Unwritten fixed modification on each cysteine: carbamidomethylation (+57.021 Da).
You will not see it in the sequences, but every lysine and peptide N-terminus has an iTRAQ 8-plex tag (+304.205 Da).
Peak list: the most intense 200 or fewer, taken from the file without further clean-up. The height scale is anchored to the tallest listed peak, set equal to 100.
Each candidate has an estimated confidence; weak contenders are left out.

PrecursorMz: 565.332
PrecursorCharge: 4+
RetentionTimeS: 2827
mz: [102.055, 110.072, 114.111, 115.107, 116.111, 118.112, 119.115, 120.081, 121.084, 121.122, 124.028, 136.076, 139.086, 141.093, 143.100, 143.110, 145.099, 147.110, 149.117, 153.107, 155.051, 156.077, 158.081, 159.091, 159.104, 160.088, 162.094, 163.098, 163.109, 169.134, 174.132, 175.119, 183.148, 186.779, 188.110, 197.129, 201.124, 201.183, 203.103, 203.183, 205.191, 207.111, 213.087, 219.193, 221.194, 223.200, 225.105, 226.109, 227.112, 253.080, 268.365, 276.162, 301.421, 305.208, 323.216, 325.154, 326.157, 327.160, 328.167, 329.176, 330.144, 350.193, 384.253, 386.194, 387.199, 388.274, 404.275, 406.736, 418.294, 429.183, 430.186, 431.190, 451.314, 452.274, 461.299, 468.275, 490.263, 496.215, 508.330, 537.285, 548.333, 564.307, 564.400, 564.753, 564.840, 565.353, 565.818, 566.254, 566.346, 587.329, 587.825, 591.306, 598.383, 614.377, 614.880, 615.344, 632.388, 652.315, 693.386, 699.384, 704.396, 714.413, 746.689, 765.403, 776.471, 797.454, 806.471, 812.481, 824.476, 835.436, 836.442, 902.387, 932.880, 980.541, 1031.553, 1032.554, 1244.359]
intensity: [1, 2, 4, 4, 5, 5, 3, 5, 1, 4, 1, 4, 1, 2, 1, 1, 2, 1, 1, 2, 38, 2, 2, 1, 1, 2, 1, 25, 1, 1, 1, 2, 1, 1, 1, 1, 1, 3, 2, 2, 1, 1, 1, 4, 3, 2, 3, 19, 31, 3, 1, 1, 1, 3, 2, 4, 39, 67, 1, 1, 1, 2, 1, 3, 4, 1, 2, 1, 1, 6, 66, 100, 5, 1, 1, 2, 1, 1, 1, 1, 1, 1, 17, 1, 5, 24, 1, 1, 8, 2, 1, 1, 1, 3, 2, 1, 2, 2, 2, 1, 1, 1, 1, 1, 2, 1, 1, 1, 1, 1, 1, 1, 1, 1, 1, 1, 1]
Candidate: VLDYKPVMITEVSR
Estimated probability: 90%
Not ruled out: none close
Modified residues: only the fixed ones
Calculated mass: 2257.2965 Da
Intensity explained: 8%
Bond coverage: 8 of 13
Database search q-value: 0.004
Neutral mass: 2257.299 Da
Order not fixed by the main ion series: L2-D3, Y4-K5, P6-V7, E11-S13
Peak annotations: y1 +R = 175.119; y4 +EVS = 490.263; y5 +T = 591.306; y6 +I = 704.396; y7 +M = 835.436; y9 +PV = 1031.553; b1 +V = 404.275; b3 +LD = 632.388; b5^2+ +YK = 614.377; E immonium = 102.055; Y immonium = 136.076; tag ion = 305.208; tag reporter = 114.111; tag reporter = 115.107; tag reporter = 116.111; tag reporter = 118.112; tag reporter = 119.115; tag reporter = 121.122; b5^2+ iso1 = 614.880; y7 iso1 = 836.442; y9 iso1 = 1032.554

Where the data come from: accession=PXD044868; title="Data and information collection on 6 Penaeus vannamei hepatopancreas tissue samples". Organism: Penaeus vannamei. Sample details: material: hepatopancreas; treatment: white spot syndrome virus infection; time: 12 h post infection. The peptides come from proteins digested with trypsin. The mass spectrometer used for acquisition was Q Exactive HF.